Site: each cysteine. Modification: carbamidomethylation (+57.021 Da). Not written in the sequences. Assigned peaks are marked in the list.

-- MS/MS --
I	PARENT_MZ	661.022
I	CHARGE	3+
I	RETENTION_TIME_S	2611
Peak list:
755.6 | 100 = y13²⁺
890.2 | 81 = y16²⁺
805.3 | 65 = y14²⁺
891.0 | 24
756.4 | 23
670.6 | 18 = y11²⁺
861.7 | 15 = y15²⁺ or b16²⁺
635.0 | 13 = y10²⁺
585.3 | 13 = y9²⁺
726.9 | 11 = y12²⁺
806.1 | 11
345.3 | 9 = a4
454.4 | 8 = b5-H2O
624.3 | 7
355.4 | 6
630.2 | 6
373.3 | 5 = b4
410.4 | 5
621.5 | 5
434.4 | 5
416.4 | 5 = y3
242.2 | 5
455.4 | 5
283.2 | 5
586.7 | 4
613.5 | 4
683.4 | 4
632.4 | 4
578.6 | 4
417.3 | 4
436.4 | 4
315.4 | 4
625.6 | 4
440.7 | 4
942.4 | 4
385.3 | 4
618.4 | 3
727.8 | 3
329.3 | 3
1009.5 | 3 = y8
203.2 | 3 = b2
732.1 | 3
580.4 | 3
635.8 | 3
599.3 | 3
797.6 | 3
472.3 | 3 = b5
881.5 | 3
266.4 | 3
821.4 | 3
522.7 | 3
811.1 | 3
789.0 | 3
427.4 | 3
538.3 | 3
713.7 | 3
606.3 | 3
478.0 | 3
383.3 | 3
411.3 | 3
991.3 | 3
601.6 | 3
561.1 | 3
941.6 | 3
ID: TTGLVGLAVCETPHERLK (99%)
PTMs: only the fixed ones
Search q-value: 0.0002

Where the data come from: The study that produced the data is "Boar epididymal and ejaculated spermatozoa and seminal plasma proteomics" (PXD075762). This sample is of Sus scrofa domesticus origin. Digestion of the proteins employed trypsin. Run on LTQ Orbitrap Velos, fragmented with CID. MS2 resolution: low (0.5 m/z tolerance).